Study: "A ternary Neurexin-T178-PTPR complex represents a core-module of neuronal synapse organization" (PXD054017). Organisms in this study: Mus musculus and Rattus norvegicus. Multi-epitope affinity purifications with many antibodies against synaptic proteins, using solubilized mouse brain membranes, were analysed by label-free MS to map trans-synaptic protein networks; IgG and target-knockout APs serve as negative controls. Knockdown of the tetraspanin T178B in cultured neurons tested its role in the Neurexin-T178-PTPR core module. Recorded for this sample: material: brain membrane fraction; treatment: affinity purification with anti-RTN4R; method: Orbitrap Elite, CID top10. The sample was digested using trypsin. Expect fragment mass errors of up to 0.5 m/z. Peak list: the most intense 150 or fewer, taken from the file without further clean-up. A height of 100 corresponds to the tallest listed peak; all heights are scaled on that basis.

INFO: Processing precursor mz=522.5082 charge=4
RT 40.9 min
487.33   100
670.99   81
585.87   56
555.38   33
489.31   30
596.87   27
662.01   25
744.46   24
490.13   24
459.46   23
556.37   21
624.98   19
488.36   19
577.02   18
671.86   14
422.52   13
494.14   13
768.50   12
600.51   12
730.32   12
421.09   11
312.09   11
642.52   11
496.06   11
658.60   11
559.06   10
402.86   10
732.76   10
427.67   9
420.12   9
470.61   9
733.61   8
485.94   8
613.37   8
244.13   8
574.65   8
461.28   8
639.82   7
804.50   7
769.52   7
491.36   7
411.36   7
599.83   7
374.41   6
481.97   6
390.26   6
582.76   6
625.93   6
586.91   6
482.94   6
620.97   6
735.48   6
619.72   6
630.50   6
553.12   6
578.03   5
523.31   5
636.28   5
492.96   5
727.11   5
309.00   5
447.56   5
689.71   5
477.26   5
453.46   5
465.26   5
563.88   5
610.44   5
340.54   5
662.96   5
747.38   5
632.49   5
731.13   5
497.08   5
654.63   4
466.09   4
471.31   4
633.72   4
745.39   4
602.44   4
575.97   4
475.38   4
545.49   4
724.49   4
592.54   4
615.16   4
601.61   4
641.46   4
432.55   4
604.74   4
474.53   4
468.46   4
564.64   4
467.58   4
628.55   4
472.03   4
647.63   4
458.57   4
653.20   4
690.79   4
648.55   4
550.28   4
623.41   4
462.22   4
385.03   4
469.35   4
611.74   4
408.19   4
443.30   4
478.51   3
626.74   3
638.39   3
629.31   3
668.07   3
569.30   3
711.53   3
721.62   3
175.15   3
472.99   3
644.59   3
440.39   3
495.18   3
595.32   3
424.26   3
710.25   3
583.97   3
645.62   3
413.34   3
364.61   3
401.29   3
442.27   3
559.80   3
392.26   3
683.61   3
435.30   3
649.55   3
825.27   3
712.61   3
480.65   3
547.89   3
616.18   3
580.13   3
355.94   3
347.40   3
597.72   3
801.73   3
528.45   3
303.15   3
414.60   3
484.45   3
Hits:
  (fo)-RVHSDSETDDIGFIPSKR, leaning, 75%
  anything else, doubtful, 25%
Neutral mass: 2086.004 Da
Annotation:
* 175.15 = y1
* 312.09 = b5^2+
* 390.26 = y3
* 402.86 = y7^2+
* 420.12 = b7^2+
* 421.09 = b3
* 459.46 = y8^2+
* 487.33 = y4
* 488.36 = y4 M+1
* 585.87 = b10^2+
* 600.51 = y5
* 601.61 = y5 M+1
* 623.41 = b5
* 624.98 = y11^2+
* 642.52 = b11^2+
* 662.01 = b12-18^2+
* 670.99 = b12^2+
* 732.76 = y13^2+
* 744.46 = b13^2+
* 804.50 = y7